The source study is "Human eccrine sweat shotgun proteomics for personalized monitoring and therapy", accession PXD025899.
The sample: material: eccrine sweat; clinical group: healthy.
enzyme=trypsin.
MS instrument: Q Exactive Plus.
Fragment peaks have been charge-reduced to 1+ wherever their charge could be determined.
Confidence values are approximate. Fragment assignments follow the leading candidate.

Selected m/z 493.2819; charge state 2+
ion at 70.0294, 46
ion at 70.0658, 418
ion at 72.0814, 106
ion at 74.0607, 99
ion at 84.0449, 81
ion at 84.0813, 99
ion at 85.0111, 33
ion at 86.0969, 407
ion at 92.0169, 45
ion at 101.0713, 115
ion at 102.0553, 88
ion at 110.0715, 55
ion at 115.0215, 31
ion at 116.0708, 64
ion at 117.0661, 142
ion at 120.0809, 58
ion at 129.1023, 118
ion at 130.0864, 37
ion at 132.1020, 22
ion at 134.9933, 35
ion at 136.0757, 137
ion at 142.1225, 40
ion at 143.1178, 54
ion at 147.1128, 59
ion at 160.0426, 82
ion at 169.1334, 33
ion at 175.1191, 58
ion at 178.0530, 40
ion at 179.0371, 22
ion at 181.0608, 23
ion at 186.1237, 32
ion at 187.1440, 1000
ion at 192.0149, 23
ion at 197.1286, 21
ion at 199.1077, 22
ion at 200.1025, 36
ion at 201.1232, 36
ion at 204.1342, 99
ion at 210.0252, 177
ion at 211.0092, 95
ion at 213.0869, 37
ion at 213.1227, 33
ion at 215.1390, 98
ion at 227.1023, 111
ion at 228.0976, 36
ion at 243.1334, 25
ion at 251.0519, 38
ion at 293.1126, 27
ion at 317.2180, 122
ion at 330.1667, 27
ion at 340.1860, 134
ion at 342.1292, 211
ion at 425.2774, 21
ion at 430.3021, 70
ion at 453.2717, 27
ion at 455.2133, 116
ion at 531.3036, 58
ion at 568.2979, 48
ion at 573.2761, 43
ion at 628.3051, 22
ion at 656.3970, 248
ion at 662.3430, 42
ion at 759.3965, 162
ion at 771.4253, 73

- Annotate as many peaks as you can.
  147.1128 y1 +K
204.1342 y2 +G
317.2180 y3 +L
430.3021 y4 +L
656.3970 y6 +PE
771.4253 y7 +D
215.1390 b2 +TI
330.1667 b3 +D
129.1023 y1-H2O
130.0864 y1-NH3
186.1237 y2-H2O
197.1286 b2-H2O
74.0607 a1
187.1440 a2
199.1077 internal-PE-CO
213.0869 internal-DP
227.1023 internal-PE
243.1334 internal-EL
340.1860 internal-PEL
342.1292 internal-DPE
453.2717 internal-PELL
455.2133 internal-IDPE
70.0658 imm P
84.0449 imm E-H2O
84.0813 imm K-NH3
86.0969 imm L/I
102.0553 imm E

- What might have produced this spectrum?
  * TIDPELLGK (0.99)